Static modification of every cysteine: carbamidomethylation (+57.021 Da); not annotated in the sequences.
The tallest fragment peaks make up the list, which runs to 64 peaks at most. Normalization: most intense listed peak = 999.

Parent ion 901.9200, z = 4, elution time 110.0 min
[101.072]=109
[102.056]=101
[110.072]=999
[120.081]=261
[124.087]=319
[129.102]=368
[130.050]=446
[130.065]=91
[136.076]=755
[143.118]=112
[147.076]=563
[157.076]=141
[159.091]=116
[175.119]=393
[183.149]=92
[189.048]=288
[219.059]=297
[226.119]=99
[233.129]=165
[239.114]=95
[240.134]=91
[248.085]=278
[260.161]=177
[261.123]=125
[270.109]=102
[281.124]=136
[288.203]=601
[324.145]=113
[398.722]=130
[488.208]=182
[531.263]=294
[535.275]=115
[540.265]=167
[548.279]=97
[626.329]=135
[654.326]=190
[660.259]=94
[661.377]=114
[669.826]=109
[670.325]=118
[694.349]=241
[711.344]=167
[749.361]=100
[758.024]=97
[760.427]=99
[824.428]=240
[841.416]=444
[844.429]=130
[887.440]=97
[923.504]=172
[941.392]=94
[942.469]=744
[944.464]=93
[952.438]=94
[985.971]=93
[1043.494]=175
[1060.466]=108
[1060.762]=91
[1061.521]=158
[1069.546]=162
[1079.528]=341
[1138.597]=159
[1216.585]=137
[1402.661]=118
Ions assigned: 102.056 -> imm(E), 110.072 -> imm(H), 120.081 -> imm(F), 136.076 -> imm(Y), 159.091 -> imm(W), 175.119 -> y1, 233.129 -> int(YP-28), 239.114 -> int(HT), 261.123 -> int(YP), 288.203 -> y2, 324.145 -> int(WH), 531.263 -> y8-18^2, 535.275 -> b9^2, 540.265 -> y8^2, 694.349 -> y5, 749.361 -> y11-18^2, 841.416 -> y6, 942.469 -> y7, 1061.521 -> y8-18, 1069.546 -> b9, 1079.528 -> y8, 1216.585 -> y9, 1402.661 -> y10
Best match: KYPMEHGIITN(deam)WDDMEKIWHHTFYNELR
Reliability: likely
Other contenders: KYPMEHGIITNWDDMEKIWHHTFYNELR with an M+1 precursor (long shot)
The 1 Da shift has two readings: isotope or deamidation.

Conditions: The sample analysed here came from Homo sapiens. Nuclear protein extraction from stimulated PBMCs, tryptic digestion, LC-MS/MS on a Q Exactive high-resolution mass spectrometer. Fragmentation used: HCD.